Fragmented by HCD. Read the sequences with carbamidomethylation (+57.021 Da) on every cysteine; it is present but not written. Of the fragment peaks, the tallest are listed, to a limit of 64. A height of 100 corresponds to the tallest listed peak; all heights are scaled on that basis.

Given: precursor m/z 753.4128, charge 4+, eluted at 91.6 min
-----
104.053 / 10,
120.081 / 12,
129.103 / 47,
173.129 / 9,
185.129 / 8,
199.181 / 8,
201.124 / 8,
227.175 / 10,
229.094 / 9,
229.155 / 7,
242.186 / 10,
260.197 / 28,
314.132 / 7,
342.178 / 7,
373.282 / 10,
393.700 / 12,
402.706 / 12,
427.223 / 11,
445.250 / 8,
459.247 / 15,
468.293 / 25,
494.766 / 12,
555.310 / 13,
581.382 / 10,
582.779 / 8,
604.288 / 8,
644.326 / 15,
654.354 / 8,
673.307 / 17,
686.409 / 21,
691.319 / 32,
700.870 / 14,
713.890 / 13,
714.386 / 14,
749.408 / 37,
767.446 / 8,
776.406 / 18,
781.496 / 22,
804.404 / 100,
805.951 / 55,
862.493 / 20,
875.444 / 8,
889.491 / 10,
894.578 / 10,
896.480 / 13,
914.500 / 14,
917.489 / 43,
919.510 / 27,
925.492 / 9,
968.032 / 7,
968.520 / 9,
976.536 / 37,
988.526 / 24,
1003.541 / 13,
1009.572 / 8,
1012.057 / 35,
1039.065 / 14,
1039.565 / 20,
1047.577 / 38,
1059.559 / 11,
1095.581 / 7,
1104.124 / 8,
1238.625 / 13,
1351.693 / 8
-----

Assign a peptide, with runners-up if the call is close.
{"TRNTMSLLAANNLLAGLRGEPMPSELKL": "99%"}

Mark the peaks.
104.053 immonium M; 173.129 SL-CO internal; 185.129 LA internal; 199.181 LL-CO internal; 201.124 SL internal; 227.175 LL internal; 229.094 NN internal; 242.186 y2-H2O; 260.197 y2; 314.132 PSE internal; 342.178 NNL internal; 373.282 y3; 393.700 b7-H2O^2; 402.706 b7^2; 445.250 MSLL internal; 459.247 b8^2; 494.766 b9^2; 555.310 PSELK internal; 604.288 b5; 644.326 b12^2; 673.307 b6-H2O; 686.409 y6; 691.319 b6; 700.870 b13^2; 713.890 y13^2; 714.386 y13^2+i; 749.408 y14^2; 776.406 a7; 804.404 b7; 805.951 y15^2; 862.493 y16^2; 889.491 a8; 914.500 y8; 917.489 b8; 919.510 y17^2; 976.536 y18^2; 988.526 b9; 1003.541 y19-NH3^2; 1012.057 y19^2; 1039.065 y20-NH3^2; 1039.565 y20-NH3^2+i; 1047.577 y20^2; 1059.559 b10; 1104.124 y21^2

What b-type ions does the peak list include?
b5, b6, b7, b8, b9, b10, b12 and b13.

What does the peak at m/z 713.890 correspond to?
m/z 713.890 is y13^2: the last 13 residues (GLRGEPMPSELKL), charge 2+.

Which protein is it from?
Glyoxylate reductase/hydroxypyruvate reductase (GRHPR, Q9UBQ7), residues 301 to 328.

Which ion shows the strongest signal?
At m/z 804.404: b7, corresponding to the first 7 residues (TRNTMSL), charge 1+.